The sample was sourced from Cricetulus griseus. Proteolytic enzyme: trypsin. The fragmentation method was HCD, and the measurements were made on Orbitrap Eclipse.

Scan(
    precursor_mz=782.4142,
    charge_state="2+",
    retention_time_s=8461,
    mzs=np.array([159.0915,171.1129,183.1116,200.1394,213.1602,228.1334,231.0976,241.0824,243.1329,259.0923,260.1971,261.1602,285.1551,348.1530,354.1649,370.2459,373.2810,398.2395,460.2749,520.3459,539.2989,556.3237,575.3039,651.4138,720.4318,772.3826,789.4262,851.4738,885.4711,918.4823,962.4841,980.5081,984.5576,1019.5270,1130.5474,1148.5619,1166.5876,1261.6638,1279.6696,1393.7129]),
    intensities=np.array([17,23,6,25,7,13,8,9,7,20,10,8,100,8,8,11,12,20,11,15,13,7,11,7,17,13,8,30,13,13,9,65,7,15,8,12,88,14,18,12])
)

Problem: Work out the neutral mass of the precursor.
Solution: Take the m/z, subtract 1.00728, multiply what remains by 2, and you get 1562.814 Da.

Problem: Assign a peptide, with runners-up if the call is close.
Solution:
  GINLWEMAEFLLK 99%

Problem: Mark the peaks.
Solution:
285.1551  b3
1166.5876  y9
980.5081  y8
851.4738  y7
200.1394  IN-CO internal
171.1129  b2
398.2395  b4
1279.6696  y10
720.4318  y6
159.0915  imm. W
520.3459  y4
1261.6638  y10-H2O
228.1334  IN internal
1148.5619  y9-H2O
1393.7129  y11
373.2810  y3
370.2459  a4
260.1971  y2
261.1602  FL internal
348.1530  AEF internal

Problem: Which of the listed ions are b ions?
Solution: b2, b3 and b4.

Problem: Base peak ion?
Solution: Ion b3 is the peak at m/z 285.1551: the first 3 residues (GIN), charge 1+.